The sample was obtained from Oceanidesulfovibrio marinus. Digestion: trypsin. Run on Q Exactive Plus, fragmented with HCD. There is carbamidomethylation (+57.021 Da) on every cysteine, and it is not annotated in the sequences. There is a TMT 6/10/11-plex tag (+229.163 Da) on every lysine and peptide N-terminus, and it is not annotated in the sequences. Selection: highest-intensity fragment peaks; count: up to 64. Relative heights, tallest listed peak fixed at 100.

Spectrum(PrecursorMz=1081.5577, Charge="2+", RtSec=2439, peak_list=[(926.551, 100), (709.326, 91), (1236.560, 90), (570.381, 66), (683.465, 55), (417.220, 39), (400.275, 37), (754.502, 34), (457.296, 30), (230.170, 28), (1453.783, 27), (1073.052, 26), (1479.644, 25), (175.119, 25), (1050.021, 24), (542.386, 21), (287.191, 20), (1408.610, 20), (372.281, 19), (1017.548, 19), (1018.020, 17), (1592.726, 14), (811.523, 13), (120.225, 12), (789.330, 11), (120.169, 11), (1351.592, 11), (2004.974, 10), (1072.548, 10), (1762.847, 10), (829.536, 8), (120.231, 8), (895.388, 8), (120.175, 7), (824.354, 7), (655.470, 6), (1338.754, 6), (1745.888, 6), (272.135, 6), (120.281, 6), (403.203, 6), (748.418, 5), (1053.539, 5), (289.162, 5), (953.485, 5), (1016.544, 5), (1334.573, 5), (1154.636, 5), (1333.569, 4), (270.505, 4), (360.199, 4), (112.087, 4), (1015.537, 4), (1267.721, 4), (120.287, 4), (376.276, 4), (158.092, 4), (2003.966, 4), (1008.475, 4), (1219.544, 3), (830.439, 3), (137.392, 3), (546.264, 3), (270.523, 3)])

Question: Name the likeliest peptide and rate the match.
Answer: GIGIIAGN[+0.9840]GGNIADYEGANR - 0.99

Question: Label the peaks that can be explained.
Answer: 175.12 (y1), 289.16 (y2), 360.20 (y3), 417.22 (y4), 546.26 (y5), 709.33 (y6), 824.35 (y7), 895.39 (y8), 1008.48 (y9), 1236.56 (y12), 1351.59 (y13), 1408.61 (y14), 1479.64 (y15), 1592.73 (y16), 1762.85 (y18), 287.19 (b1), 400.28 (b2), 457.30 (b3), 570.38 (b4), 683.47 (b5), 754.50 (b6), 811.52 (b7), 926.55 (b8), 1154.64 (b11), 1267.72 (b12), 1338.75 (b13), 1453.78 (b14), 1745.89 (b16), 158.09 (y1-NH3), 272.14 (y2-NH3), 1219.54 (y12-NH3), 1333.57 (y13-H2O), 372.28 (a2), 542.39 (a4), 655.47 (a5), 1072.55 (precursor-H2O^2), 112.09 (immonium R-NH3), 230.17 (intact tag), 1073.05 (precursor-H2O^2 13C), 1334.57 (y13-H2O 13C)

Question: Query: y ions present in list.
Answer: y1, y2, y3, y4, y5, y6, y7, y8, y9, y12, y13, y14, y15, y16 and y18.

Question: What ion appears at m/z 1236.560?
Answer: The peak at m/z 1236.560 belongs to y12, i.e. the last 12 residues (GGNIADYEGANR), charge 1+.

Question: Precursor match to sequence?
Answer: theoretical_mz=1081.5556; error=+1.9 ppm.

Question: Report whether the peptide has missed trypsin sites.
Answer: The peptide contains none.